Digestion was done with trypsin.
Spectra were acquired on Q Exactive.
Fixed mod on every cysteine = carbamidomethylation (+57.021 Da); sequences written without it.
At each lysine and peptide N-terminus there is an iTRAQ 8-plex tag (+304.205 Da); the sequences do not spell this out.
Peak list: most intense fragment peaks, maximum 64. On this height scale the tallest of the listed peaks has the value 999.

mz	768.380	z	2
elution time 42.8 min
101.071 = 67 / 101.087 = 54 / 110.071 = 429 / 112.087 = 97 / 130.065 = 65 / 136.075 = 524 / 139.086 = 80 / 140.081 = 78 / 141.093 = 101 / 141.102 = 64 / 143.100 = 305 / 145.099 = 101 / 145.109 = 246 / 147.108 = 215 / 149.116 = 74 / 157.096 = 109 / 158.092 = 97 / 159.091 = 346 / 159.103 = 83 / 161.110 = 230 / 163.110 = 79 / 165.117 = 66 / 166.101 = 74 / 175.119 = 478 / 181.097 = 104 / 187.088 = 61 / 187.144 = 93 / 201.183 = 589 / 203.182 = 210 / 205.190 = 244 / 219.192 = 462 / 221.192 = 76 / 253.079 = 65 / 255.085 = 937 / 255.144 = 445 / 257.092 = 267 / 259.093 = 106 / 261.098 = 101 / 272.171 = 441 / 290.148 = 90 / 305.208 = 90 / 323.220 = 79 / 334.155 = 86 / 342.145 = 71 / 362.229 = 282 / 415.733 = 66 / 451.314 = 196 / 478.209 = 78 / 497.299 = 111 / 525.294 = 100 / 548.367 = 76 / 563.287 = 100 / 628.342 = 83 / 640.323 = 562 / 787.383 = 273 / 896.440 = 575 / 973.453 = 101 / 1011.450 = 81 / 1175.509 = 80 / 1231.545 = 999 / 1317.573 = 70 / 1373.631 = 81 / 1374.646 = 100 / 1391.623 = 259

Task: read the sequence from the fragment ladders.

The precursor, m/z 768.380 with charge state 2+, has neutral mass 1534.745 Da.

y ions: C-terminus first, starting mass water plus a proton (19.018):
y1 175.119: +156.101 = R
y2 272.171: +97.052 = P
y4 563.287: +291.116 = a gap that fits Q + Y (order open)
y6 896.440: +333.153 = a gap that fits F + W (order open)
y7 1011.450: +115.010 = D
The last y ion falls 524.30 short of MH+, which corresponds to a gap that fits G + Y, after taking off the terminal +304.21 (order open)

The b-ion series, read from the N-terminus, with a start of 1.007 (one proton):
b1 362.229: +361.222 = G with the terminal +304.21
b2 525.294: +163.065 = Y
b3 640.323: +115.029 = D
b4 787.383: +147.060 = F
b5 973.453: +186.070 = W

That gives GYDFW[291.116]PR; these steps do not settle the rest.

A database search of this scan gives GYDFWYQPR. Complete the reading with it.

291.116 Da is YQ, whose residues add up to 291.122.
Total: 1534.751 Da calculated, 1534.745 Da from the precursor.

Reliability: 0.99
Annotation: y6 896.440 | b3 640.323 | imm(Y) 136.075 | y1 175.119 | y2-NH3 255.144 | y2 272.171 | imm(W) 159.091 | b1 362.229 | b4 787.383 | a2 497.299 | b5 973.453 | y4 563.287 | b2 525.294 | y1-NH3 158.092 | imm(R-NH3) 112.087 | intact tag 305.208 | y7 1011.450 | imm(Q) 101.071